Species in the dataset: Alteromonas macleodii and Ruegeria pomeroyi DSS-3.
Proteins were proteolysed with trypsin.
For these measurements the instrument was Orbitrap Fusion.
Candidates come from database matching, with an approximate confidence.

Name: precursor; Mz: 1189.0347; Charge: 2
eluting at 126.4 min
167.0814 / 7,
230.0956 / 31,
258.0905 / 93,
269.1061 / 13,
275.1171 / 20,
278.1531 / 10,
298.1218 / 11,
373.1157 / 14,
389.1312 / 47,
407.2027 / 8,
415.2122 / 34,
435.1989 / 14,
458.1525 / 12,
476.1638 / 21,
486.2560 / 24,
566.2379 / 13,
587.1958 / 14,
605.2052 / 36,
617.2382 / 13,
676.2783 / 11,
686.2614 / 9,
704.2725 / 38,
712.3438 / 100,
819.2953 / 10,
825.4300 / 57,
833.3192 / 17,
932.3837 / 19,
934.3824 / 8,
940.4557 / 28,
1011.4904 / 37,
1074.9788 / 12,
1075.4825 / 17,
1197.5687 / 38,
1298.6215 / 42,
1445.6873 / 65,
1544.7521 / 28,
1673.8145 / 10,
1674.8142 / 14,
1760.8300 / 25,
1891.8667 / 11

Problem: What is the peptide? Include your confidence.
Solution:
- LDPC(+57.02)MSEVFTWADLPEAHMK (confidence 99%)

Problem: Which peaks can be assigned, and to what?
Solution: int(PC(+57.02)-CO) = 230.0956 | int(PC(+57.02)) = 258.0905 | int(HM) = 269.1061 | y2 = 278.1531 | int(DPC(+57.02)) = 373.1157 | int(PC(+57.02)M) = 389.1312 | y3 = 415.2122 | int(FTW) = 435.1989 | int(PC(+57.02)MS) = 476.1638 | int(PEAHM) = 566.2379 | int(PC(+57.02)MSE) = 605.2052 | b5 = 617.2382 | a6 = 676.2783 | b6-H2O = 686.2614 | b6 = 704.2725 | y6 = 712.3438 | y7 = 825.4300 | b7 = 833.3192 | b8 = 932.3837 | y8 = 940.4557 | y9 = 1011.4904 | y18++ = 1074.9788 | y18++ isotope = 1075.4825 | y10 = 1197.5687 | y11 = 1298.6215 | y12 = 1445.6873 | y13 = 1544.7521 | y14 = 1673.8145 | y14 isotope = 1674.8142 | y15 = 1760.8300 | y16 = 1891.8667

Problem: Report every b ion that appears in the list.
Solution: b5, b6, b7 and b8.

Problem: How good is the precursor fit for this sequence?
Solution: m/z calculated: 1189.0367. Resulting error: -1.7 ppm.

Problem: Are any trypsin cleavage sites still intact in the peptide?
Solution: None were missed.